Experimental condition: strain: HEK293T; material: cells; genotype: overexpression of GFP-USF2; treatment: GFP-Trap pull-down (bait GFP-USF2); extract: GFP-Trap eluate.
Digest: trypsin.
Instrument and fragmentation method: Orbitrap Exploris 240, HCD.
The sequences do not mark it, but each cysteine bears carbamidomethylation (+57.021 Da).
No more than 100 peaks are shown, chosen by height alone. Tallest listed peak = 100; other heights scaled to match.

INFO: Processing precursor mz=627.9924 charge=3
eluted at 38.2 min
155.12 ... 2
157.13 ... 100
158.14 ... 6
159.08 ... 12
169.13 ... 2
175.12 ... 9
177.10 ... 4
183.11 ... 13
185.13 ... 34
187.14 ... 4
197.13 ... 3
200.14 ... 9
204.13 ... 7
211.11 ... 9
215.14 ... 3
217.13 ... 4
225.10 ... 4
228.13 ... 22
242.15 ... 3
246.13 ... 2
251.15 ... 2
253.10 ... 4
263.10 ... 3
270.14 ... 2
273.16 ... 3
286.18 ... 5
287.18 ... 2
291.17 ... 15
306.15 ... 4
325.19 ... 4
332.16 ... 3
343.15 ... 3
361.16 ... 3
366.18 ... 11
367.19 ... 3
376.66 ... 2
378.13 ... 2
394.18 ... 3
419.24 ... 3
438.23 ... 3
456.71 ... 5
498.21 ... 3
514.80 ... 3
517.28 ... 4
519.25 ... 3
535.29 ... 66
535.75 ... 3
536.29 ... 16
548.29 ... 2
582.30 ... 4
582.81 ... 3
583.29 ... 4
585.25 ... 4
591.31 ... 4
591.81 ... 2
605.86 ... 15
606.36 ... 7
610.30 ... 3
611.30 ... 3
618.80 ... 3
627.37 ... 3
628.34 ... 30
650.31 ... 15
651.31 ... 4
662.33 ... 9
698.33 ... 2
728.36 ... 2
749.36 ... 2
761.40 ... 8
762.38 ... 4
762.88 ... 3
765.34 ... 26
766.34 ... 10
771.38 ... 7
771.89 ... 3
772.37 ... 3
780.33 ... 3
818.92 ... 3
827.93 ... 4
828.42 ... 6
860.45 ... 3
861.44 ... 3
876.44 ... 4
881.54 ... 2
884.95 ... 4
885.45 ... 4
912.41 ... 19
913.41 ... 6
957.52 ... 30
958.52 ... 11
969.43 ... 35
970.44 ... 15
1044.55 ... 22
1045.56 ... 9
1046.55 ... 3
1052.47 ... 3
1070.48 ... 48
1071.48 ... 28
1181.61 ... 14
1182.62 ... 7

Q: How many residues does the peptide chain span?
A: The peptide is 16 residues long.

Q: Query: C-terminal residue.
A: Arginine, R.

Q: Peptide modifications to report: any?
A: No reportable modification.

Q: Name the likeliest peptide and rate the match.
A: LNLSCIHSPVVNELMR (99%)

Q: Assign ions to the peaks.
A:
| m/z | ion |
|---|---|
| 175.12 | y1 |
| 419.24 | y3 |
| 548.29 | y4 |
| 662.33 | y5 |
| 761.40 | y6 |
| 957.52 | y8 |
| 1044.55 | y9 |
| 1181.61 | y10 |
| 591.31 | y10^2 |
| 771.38 | y13^2 |
| 827.93 | y14^2 |
| 884.95 | y15^2 |
| 228.13 | b2 |
| 582.30 | y10-H2O^2 |
| 762.38 | y13-H2O^2 |
| 818.92 | y14-H2O^2 |
| 876.44 | y15-NH3^2 |
| 211.11 | b2-NH3 |
| 200.14 | a2 |
| 361.16 | internal LSC |
| 498.21 | internal SCIH |
| 582.81 | y10-H2O^2+i |
| 591.81 | y10^2+i |
| 762.88 | y13-H2O^2+i |
| 771.89 | y13^2+i |
| 885.45 | y15^2+i |
| 958.52 | y8+i |
| 1045.56 | y9+i |
| 1182.62 | y10+i |

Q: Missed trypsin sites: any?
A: No missed cleavages.

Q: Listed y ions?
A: y1, y3, y4, y5, y6, y8, y9, y10, y13, y14 and y15.